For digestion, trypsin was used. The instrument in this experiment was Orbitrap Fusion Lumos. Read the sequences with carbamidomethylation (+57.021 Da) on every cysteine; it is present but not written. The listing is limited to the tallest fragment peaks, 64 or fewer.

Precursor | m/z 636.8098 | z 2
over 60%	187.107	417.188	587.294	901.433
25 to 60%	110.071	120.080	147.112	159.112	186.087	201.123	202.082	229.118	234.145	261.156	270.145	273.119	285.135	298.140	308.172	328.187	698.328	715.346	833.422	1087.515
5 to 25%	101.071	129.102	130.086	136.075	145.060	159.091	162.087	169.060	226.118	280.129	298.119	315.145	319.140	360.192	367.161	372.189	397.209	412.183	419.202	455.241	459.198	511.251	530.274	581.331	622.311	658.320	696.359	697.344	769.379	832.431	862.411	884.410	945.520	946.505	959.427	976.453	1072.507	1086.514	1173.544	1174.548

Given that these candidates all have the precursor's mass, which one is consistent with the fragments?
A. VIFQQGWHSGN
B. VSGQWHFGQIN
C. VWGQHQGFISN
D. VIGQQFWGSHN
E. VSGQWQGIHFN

VSGQWQGIHFN, candidate E.

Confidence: confident, 99%
Fragment ions: 280.129 y2, 417.188 y3, 530.274 y4, 587.294 y5, 715.346 y6, 901.433 y7, 1086.514 y9, 1173.544 y10, 187.107 b2, 372.189 b4, 698.328 y6-NH3, 884.410 y7-NH3, 226.118 b3-H2O, 159.112 a2, 145.060 internal-SG, 186.087 internal-GQ, 273.119 internal-SGQ, 285.135 internal-HF, 308.172 internal-GIH, 315.145 internal-QW, 455.241 internal-GIHF, 459.198 internal-SGQW, 101.071 Imm-Q, 110.071 Imm-H, 120.080 Imm-F, 159.091 Imm-W, 1087.515 y9 13C, 1174.548 y10 13C